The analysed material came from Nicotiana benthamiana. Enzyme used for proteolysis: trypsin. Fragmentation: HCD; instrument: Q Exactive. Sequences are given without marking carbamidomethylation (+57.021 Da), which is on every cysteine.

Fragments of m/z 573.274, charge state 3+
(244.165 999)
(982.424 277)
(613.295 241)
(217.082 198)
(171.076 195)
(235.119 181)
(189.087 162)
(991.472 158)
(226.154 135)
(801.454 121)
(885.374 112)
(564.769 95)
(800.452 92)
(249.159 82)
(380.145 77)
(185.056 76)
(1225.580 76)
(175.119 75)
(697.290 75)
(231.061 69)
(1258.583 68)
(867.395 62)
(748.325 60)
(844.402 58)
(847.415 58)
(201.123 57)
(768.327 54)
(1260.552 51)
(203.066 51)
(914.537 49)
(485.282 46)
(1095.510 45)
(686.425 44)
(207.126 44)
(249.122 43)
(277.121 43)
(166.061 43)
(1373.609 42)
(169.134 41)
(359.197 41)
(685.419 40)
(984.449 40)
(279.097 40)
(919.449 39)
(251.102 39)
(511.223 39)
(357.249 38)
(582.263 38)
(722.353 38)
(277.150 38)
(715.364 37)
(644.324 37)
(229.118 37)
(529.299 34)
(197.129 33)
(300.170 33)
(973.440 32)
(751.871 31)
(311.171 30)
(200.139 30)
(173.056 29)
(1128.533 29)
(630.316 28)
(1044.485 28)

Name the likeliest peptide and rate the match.
TDYLPHFEADAVDPK
Probability: 99%

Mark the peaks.
244.165 y2, 529.299 y5, 644.324 y6, 715.364 y7, 844.402 y8, 991.472 y9, 1128.533 y10, 564.769 y10 2+, 1225.580 y11, 613.295 y11 2+, 217.082 b2, 380.145 b3, 1260.552 b11, 226.154 y2-H2O, 189.087 a2, 207.126 internal PH-CO, 235.119 internal PH, 251.102 internal DY-CO, 279.097 internal DY, 582.263 internal PHFEA, 697.290 internal PHFEAD